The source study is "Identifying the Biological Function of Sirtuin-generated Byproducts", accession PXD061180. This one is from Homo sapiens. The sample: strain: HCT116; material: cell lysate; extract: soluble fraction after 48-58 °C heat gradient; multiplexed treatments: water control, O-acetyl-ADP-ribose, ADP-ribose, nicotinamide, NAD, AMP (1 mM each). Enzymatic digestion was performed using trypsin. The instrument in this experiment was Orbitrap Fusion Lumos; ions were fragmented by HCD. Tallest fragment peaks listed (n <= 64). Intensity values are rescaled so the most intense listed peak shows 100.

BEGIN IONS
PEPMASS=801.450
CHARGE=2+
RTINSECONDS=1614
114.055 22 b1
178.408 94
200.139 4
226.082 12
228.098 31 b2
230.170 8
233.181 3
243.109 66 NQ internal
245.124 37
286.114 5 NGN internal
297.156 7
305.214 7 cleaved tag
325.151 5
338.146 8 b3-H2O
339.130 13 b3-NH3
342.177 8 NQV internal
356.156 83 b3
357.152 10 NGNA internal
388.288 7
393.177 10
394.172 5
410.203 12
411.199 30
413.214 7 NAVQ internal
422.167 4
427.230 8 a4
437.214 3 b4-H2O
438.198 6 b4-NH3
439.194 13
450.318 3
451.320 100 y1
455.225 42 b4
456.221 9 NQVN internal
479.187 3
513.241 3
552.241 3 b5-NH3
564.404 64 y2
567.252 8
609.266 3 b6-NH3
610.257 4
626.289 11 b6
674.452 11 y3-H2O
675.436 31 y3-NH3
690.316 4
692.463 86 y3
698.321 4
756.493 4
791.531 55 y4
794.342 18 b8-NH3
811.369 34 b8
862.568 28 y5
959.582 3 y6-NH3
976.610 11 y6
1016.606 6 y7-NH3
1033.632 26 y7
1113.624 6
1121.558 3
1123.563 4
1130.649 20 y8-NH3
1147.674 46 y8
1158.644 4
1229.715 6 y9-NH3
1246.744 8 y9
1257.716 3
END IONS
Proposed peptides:
  (+42.01)-ANQVNGNAVQLK(+304.21) (confidence 99%)
Modifications: acetylation on the N-terminus and a TMTpro tag on K12; Formula: C62[13C]7H117N19[15N]2O22; Intensity explained: 75%; Bond coverage: 11 of 11; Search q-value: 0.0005; From protein: Heterogeneous nuclear ribonucleoprotein R (HNRNPR, O43390)